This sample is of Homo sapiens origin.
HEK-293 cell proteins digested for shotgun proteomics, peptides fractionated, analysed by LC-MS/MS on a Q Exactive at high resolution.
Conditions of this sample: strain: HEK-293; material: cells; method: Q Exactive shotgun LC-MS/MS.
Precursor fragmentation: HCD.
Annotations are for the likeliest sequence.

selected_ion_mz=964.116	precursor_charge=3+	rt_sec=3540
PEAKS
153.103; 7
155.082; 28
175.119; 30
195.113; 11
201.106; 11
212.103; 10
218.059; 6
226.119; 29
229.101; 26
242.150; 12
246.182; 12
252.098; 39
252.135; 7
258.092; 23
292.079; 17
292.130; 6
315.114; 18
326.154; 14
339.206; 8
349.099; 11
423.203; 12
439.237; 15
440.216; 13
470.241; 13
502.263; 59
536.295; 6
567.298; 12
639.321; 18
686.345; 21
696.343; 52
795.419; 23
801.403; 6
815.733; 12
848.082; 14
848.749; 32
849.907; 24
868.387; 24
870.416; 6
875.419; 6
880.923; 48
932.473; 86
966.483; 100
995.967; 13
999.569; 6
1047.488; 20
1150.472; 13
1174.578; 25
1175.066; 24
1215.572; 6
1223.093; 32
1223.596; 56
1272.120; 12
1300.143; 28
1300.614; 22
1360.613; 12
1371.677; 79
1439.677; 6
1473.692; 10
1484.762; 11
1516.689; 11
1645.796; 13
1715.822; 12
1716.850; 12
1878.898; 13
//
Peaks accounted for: 175.119: y1 +R, 502.263: y4 +PTE, 639.321: y5 +H, 696.343: y6 +G, 795.419: y7 +V, 932.473: y8 +H, 1047.488: y9 +D, 1371.677: y12 +PNL, 686.345: y12^2, 1484.762: y13 +L, 1715.822: y15 +AC(+57.02), 1878.898: y16 +Y, 1174.578: y20^2, 1223.093: y21^2 +P, 848.082: y22^3 +P, 1300.143: y23^2 +G, 292.079: b2 +MC(+57.02), 349.099: b3 +G, 849.907: y15-NH3^2, 155.082: int GP, 195.113: int PP, 201.106: int PM-CO, 212.103: int PN, 218.059: int C(+57.02)G, 229.101: int PM, 242.150: int IQ, 252.135: int GPP, 292.130: int QY, 315.114: int C(+57.02)GP, 326.154: int PPM, 423.203: int PPPM, 439.237: int PPMI, 440.216: int PNLD, 470.241: int PMIQ, 536.295: int PPPMI, 567.298: int PPMIQ, 1223.596: y21^2 isotope
Top candidate: MC(+57.02)GPPPMIQYAC(+57.02)LPNLDHVGHPTER, probability 99%
Molecular formula: C124H192N36O36S4; Calculated mass: 2889.3183 Da; Protein match: NADH-cytochrome b5 reductase 3 (CYB5R3, P00387); Species: Homo sapiens